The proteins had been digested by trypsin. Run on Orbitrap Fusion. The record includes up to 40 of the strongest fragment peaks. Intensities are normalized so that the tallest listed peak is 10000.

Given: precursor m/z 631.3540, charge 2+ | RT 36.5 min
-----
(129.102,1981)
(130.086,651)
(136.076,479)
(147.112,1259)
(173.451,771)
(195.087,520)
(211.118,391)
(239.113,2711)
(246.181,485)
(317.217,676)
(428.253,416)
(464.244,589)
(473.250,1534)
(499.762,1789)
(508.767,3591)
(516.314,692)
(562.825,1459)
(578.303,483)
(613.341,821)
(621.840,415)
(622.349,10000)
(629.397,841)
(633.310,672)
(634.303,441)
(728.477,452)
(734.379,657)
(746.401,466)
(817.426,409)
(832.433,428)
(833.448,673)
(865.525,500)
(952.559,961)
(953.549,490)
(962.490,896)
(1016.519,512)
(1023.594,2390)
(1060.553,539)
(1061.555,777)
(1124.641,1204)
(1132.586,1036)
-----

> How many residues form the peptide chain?
It contains 12 residues.

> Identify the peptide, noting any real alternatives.
HTASHVLAQAVK, probability 99%

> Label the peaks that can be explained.
129.10: y1-18
130.09: y1-17
147.11: y1
211.12: a2
239.11: b2
246.18: y2
317.22: y3
428.25: y4-17
464.24: b9-18^2
473.25: b9^2
499.76: b10-18^2
508.77: b10^2
516.31: y5
562.83: y11^2
622.35: precursor-18^2
629.40: y6
633.31: b6
728.48: y7
746.40: b7
817.43: b8
865.53: y8
952.56: y9
1016.52: b10
1023.59: y10
1124.64: y11

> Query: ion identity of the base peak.
Peak m/z 622.349 -> precursor-18^2: the whole peptide after loss of water.

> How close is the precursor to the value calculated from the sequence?
Calculation gives m/z 631.3542, hence an error of -0.3 ppm.

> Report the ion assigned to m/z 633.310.
The peak at m/z 633.310 is assigned to b6, which represents the first 6 residues (HTASHV), charge 1+.